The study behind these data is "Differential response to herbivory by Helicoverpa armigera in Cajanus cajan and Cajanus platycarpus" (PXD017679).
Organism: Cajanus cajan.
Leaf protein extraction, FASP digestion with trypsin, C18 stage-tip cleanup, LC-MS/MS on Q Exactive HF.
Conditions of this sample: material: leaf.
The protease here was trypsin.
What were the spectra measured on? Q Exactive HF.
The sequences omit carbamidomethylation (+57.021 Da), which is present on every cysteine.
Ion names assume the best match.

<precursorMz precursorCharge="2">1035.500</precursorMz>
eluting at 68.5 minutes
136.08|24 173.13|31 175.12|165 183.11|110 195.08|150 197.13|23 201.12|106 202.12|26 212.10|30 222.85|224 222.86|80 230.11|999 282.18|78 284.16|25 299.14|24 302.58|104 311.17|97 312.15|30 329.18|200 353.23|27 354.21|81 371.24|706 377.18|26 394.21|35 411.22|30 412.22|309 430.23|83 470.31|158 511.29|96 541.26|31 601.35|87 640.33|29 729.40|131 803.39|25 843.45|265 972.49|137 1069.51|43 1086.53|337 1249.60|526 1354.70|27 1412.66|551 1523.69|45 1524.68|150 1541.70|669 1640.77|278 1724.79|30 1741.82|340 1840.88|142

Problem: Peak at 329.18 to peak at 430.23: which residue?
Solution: Delta = 101.05; match: threonine (T) (residue mass 101.05).

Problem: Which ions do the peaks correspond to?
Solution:
y1	175.12
y3	371.24
y4	470.31
y5	601.35
y7	729.40
y8	843.45
y9	972.49
y10	1086.53
y11	1249.60
y12	1412.66
y13	1541.70
y14	1640.77
y15	1741.82
y16	1840.88
b2	230.11
b3	329.18
b4	430.23
y3-H2O	353.23
y3-NH3	354.21
y10-NH3	1069.51
y13-H2O	1523.69
y13-NH3	1524.68
y15-NH3	1724.79
b2-H2O	212.10
b3-H2O	311.17
b3-NH3	312.15
b4-H2O	412.22
b5-H2O	511.29
b6-H2O	640.33
b7-H2O	803.39
a2	202.12
int(VT-CO)	173.13
int(VT-H2O)	183.11
int(VP)	197.13
int(VT)	201.12
Imm-Y	136.08

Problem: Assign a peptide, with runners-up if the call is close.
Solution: TQVTVEYYNENGAMVPVR (99%)